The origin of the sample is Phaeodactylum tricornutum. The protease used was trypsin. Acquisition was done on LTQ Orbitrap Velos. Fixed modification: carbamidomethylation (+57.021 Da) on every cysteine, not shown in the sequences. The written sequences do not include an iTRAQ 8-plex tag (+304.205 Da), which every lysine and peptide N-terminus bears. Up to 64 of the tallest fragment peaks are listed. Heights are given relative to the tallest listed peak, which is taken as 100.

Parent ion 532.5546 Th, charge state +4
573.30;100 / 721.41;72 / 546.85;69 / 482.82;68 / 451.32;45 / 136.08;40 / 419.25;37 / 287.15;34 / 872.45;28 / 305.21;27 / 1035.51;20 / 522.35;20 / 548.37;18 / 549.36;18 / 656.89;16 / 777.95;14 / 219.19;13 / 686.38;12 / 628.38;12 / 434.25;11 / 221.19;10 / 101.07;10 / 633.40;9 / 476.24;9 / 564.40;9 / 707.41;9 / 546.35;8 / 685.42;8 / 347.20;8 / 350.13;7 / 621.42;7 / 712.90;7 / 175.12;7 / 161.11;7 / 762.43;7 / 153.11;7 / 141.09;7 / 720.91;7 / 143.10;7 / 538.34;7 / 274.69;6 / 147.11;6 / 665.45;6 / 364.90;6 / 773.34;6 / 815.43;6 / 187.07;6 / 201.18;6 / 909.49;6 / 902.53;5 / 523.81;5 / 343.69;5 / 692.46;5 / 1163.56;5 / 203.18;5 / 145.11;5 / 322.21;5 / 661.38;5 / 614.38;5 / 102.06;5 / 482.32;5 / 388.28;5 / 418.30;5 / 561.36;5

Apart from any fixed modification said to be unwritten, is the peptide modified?
None.

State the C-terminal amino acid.
R (arginine).

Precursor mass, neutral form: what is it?
2126.189 Da, the result of (m/z minus 1.00728) times 4.

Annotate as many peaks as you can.
y1+ at 175.12 | y3+ at 347.20 | y4+ at 476.24 | y5+ at 573.30 | y5++ at 287.15 | y6+ at 686.38 | y6++ at 343.69 | y7+ at 815.43 | y8+ at 872.45 | y9+ at 1035.51 | y10+ at 1163.56 | b1+ at 419.25 | b3++ at 482.82 | b4++ at 546.85 | b5++ at 628.38 | b6++ at 656.89 | b7++ at 721.41 | b8++ at 777.95 | b4-NH3++ at 538.34 | b7-NH3++ at 712.90 | int GE at 187.07 | int YGE at 350.13 | imm(Q) at 101.07 | imm(E) at 102.06 | imm(Y) at 136.08

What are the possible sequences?
NLKQYGELPETAR (confidence 0.99)

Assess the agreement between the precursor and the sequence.
m/z calculated: 532.5559. Resulting error: -2.5 ppm.

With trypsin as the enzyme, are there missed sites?
missed=1; after K3.